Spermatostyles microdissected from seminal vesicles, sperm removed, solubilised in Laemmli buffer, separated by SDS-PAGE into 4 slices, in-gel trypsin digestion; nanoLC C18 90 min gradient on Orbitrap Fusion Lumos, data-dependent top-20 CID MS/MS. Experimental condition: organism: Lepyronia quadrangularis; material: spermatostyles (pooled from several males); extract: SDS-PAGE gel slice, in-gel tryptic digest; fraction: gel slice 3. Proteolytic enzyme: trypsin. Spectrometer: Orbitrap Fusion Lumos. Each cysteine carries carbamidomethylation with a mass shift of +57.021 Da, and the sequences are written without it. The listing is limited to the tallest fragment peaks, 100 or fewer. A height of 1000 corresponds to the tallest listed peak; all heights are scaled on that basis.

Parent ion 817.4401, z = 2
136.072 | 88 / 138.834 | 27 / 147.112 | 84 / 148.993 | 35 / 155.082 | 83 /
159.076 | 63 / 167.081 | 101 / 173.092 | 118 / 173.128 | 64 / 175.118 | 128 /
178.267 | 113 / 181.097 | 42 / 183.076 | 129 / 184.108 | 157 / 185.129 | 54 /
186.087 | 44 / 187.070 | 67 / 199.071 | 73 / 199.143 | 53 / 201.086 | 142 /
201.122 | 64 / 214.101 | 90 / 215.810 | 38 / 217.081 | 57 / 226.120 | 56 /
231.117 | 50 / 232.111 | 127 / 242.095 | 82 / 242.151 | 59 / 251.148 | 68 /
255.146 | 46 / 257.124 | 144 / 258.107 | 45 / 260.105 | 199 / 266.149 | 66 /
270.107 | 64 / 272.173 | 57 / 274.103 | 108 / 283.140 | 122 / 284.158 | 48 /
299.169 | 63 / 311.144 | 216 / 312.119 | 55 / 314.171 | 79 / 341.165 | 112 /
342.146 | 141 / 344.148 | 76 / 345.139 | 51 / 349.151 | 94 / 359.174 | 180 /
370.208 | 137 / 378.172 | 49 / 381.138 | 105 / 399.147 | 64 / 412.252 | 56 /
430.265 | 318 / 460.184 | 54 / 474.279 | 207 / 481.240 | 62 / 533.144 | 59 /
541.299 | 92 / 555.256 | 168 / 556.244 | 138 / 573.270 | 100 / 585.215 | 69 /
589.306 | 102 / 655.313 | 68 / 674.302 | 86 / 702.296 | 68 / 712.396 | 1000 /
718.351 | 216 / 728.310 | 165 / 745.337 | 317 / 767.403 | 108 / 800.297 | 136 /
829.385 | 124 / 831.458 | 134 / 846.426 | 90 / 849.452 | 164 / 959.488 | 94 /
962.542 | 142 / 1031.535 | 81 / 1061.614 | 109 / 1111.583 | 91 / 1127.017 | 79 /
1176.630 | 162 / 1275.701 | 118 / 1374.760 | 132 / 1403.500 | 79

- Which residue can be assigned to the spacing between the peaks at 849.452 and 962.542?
  A difference of 113.090 is observed; it matches leucine or isoleucine (L/I), residue mass 113.084.

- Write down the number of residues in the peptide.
  Its length is 15 residues.

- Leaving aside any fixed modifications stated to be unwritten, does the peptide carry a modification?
  Negative.

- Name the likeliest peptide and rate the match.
  1. QMVVDVLHPGQPSVK | 0.99

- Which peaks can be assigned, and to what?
  - y1, 147.112
- a2, 232.111
- b2-H2O, 242.095
- b2, 260.105
- int. PSV-H2O, 266.149
- int. PGQ, 283.140
- int. PSV, 284.158
- int. VVD, 314.171
- b3-H2O, 341.165
- b3-NH3, 342.146
- b3, 359.174
- y4-H2O, 412.252
- y4, 430.265
- y5-NH3, 541.299
- b5-H2O, 555.256
- b5-NH3, 556.244
- b5, 573.270
- b6-NH3, 655.313
- y7, 712.396
- b7-H2O, 767.403
- y8-H2O, 831.458
- y8, 849.452
- y9, 962.542
- y10, 1061.614
- y11, 1176.630
- y12, 1275.701
- y13, 1374.760

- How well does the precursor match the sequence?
  By calculation the m/z is 817.4402, which means an error of -0.1 ppm.

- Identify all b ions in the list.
  b2, b3 and b5.